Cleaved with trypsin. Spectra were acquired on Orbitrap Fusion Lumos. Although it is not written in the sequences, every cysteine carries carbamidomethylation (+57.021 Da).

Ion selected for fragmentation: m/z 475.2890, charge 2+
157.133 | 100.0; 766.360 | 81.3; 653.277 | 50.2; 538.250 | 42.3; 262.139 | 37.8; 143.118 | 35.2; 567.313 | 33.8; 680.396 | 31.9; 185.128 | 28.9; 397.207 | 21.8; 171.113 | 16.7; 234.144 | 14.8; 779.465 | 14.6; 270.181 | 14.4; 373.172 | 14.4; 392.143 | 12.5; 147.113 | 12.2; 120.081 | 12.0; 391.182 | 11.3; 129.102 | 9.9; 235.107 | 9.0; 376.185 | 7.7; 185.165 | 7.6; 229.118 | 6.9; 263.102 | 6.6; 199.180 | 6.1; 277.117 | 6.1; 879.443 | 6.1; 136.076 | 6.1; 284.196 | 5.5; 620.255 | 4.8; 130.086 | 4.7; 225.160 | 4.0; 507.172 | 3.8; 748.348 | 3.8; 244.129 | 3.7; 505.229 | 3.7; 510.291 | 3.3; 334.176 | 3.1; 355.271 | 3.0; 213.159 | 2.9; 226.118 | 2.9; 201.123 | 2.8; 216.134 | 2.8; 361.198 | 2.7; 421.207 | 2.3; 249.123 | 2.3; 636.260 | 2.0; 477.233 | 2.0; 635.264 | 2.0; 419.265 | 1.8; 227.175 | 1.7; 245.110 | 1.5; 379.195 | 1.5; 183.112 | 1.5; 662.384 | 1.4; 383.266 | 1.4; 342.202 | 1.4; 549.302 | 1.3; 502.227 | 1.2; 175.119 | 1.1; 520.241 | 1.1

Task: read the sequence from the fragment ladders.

The precursor ion (m/z 475.2890, charge 2+) has a neutral mass of 948.563 Da.

y series, read from the C-terminus, beginning at water plus a proton (19.018):
y1 147.113: +128.095 = K
y2 234.144: +87.031 = S
y3 397.207: +163.063 = Y
y4 510.291: +113.084 = L/I
y5 567.313: +57.022 = G
y6 680.396: +113.083 = L/I
y7 779.465: +99.069 = V
End of the y ladder to MH+: 170.11 = possibly A + V, or G + L/I (order not shown)

Here is the b series, read from the N-terminus and starting from a proton (1.007):
b2 171.113: +170.106 = possibly A + V, or G + L/I (order not shown)
b3 270.181: +99.068 = V
b4 383.266: +113.085 = L/I

These steps get as far as <170.106>VLGLYSK, leaving the gaps open. Any L could be I.

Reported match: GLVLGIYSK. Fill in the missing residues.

170.106 Da is GL, whose residues add up to 170.106.
Peptide mass: 948.564 Da (calculated).

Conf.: near certain
Assignments:
m/z 129.102: y1-H2O
m/z 130.086: y1-NH3
m/z 136.076: imm Y
m/z 143.118: a2
m/z 147.113: y1
m/z 171.113: b2
m/z 216.134: y2-H2O
m/z 234.144: y2
m/z 270.181: b3
m/z 284.196: internal-LGI
m/z 334.176: internal-GIY
m/z 355.271: a4
m/z 379.195: y3-H2O
m/z 383.266: b4
m/z 397.207: y3
m/z 421.207: internal-GIYS
m/z 510.291: y4
m/z 549.302: y5-H2O
m/z 567.313: y5
m/z 662.384: y6-H2O
m/z 680.396: y6
m/z 779.465: y7